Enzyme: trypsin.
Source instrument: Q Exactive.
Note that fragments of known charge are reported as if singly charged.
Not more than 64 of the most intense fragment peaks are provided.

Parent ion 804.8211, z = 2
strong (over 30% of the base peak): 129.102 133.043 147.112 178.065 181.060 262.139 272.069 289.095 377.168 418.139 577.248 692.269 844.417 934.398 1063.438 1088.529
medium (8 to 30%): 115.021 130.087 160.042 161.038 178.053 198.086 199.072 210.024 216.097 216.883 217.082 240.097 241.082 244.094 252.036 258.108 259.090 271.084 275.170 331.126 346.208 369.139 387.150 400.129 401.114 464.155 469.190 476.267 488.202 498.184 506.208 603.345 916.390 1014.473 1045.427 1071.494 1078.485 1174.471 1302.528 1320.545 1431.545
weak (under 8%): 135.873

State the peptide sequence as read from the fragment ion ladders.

Precursor (2+) at m/z 804.8211: neutral mass 1607.628 Da.

Stepping through the y ions from the C-terminus, beginning from water plus a proton (19.018):
y1 147.112: +128.094 = K
y2 262.139: +115.027 = D
y3 377.168: +115.029 = D
y4 506.208: +129.040 = E
y5 577.248: +71.040 = A
y6 692.269: +115.021 = D
y8 934.398: +242.129 = possibly E + L/I, or K + N
y9 1063.438: +129.040 = E
y11 1320.545: +257.107 = possibly A + W, or E + Q
Difference between MH+ and the last y ion: 288.09 = possibly C(+57.02) + Q

Here is the b series, read from the N-terminus and starting from a proton (1.007):
b2 289.095: +288.088 = possibly C(+57.02) + Q
b3 418.139: +129.044 = E

Between the cleavages of b 418.139 and y 1063.438, by the precursor mass: 128.07 = Q

Combined: [288.088 Da]EQE[242.129 Da]DAEDDK. These steps give only the mass of each gap.

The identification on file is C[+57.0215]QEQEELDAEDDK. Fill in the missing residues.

288.088 Da is C[+57.0215]Q, whose residues add up to 288.089.
242.129 Da is EL, whose residues add up to 242.127.
Its calculated mass is 1607.626 Da, and the precursor gives 1607.628.

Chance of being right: 0.99
Annotated peaks: 129.102 -> y1-H2O | 130.087 -> y1-NH3 | 133.043 -> a1 | 147.112 -> y1 | 240.097 -> internal QE-H2O | 241.082 -> internal EE-H2O | 258.108 -> internal QE | 259.090 -> internal EE | 262.139 -> y2 | 271.084 -> b2-H2O | 272.069 -> b2-NH3 | 289.095 -> b2 | 369.139 -> internal EQE-H2O | 377.168 -> y3 | 387.150 -> internal EQE | 400.129 -> b3-H2O | 401.114 -> b3-NH3 | 418.139 -> b3 | 488.202 -> y4-H2O | 506.208 -> y4 | 577.248 -> y5 | 692.269 -> y6 | 916.390 -> y8-H2O | 934.398 -> y8 | 1045.427 -> y9-H2O | 1063.438 -> y9 | 1174.471 -> y10-NH3 | 1302.528 -> y11-H2O | 1320.545 -> y11